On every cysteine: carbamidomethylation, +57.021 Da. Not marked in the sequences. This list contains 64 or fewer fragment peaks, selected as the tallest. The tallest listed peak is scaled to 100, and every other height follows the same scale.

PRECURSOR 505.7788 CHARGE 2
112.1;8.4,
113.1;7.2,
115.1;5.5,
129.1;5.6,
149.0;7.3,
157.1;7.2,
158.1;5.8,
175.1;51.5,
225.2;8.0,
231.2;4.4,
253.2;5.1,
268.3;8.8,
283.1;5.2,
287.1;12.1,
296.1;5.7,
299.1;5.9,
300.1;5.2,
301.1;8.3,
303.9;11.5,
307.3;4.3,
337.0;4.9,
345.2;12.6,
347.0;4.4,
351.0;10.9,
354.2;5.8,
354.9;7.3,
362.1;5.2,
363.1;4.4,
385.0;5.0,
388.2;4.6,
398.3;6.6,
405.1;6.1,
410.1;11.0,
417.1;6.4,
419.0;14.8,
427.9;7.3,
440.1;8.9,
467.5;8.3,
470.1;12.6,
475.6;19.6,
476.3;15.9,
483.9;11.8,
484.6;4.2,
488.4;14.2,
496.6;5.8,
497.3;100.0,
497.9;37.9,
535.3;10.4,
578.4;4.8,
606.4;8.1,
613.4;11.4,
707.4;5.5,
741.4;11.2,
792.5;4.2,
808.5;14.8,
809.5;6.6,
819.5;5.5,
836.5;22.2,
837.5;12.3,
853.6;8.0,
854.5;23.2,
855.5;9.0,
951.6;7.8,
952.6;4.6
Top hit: RLQHATER [0.99]
Modifications: none
Formula: C41H71N17O13
Precursor mass error: +1.3 ppm
Explained intensity: 41%
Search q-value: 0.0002
Protein: Uncharacterized protein (Tb10.26.0630, Q389K6)
Protein positions: 1109-1116
Order not fixed by the main ion series: none
Labelled peaks: 175.1 [y1], 854.5 [y7], 836.5 [b7], 476.3 [y4], 419.0 [b7++ or y7-H2O++], 808.5 [a7], 287.1 [y2-NH3], 303.9 [b5++], 613.4 [y5], 741.4 [y6], 535.3 [b4], 855.5 [y7 iso1], 268.3 [b4++], 606.4 [b5], 427.9 [y7++], 157.1 [y1-H2O], 398.3 [b3], 405.1 [y3], 129.1 [a1], 707.4 [b6], 819.5 [b7-NH3], 253.2 [b2-NH3], 578.4 [a5], 388.2 [y3-NH3], 307.3 [y5++]

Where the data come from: Source organism: Trypanosoma brucei. The study asks how the organizer protein RESC14 shapes protein interactions within the RNA editing substrate binding complex in Trypanosoma brucei mitochondria. RESC6 and RESC8 were TurboID-tagged in a RESC14 RNAi background, biotinylated mitochondrial proteins were pulled down with streptavidin, and the parental 29-13 cells served as the negative control. Recorded for this sample: strain: procyclic form 29-13; material: mitochondrial extract; extract: streptavidin pulldown of biotinylated proteins; genotype: RESC6-TurboID, RESC14 RNAi. The proteins were cleaved with trypsin. Fragmentation was carried out by HCD, with Orbitrap Fusion Lumos as the instrument. The fragment scans are low resolution (about ±0.5 m/z).